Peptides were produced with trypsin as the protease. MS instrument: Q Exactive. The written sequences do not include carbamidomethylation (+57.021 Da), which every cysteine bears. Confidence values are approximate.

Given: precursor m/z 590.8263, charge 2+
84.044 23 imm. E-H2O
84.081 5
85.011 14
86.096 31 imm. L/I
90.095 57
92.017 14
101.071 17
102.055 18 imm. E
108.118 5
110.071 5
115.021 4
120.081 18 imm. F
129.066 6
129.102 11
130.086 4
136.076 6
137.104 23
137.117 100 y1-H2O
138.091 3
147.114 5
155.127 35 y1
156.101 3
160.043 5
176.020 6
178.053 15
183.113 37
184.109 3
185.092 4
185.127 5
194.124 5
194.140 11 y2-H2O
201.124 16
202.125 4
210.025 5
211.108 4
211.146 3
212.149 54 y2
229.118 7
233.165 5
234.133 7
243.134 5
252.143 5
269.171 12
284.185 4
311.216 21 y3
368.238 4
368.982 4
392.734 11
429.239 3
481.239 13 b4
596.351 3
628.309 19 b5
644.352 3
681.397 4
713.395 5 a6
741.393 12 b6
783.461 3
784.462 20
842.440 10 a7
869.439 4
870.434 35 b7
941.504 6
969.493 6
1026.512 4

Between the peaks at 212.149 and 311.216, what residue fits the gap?
The step is 99.067; valine (V) has residue mass 99.068 and matches it.

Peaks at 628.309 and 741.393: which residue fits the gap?
Gap: 113.084 | Match: leucine or isoleucine (L/I) | Residue mass: 113.084

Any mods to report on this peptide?
Yes. To report: a heavy SILAC label on R1 and a heavy SILAC label on K10.

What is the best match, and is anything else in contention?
{"R[Label:13C(6)15N(4)]ANEFLEVGK[Label:13C(6)15N(2)]": "99%"}

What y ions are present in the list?
y1, y2 and y3.

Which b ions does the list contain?
b4, b5, b6 and b7.